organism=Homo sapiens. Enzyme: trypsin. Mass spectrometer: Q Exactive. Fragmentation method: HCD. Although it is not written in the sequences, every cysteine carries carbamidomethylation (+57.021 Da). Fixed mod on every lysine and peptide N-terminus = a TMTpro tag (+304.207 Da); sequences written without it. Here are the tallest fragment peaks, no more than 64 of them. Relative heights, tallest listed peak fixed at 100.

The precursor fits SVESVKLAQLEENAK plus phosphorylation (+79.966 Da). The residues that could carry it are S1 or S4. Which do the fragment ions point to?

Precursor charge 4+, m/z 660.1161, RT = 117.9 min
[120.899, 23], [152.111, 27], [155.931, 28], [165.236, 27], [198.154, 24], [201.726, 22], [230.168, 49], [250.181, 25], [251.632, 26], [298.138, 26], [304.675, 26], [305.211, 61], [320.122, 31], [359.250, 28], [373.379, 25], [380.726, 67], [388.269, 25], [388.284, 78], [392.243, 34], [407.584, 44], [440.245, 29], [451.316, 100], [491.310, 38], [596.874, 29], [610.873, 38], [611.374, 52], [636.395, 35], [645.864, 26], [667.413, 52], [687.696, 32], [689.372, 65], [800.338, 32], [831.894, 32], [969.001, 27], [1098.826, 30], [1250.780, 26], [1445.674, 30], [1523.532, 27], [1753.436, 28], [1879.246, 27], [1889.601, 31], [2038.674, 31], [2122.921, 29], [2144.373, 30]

SVES[Phospho]VKLAQLEENAK, with S4 as the site. S4, not S1, is consistent with b1 at 392.243 and b2 at 491.310.

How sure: 99%
Identified fragments: b1 392.243; y1 451.316; b2 491.310; b6-H3PO4 2+ 610.873; b6-H3PO4 2+ isotope 611.374; y3 636.395; b7-H3PO4 2+ 667.413; b4-H3PO4 689.372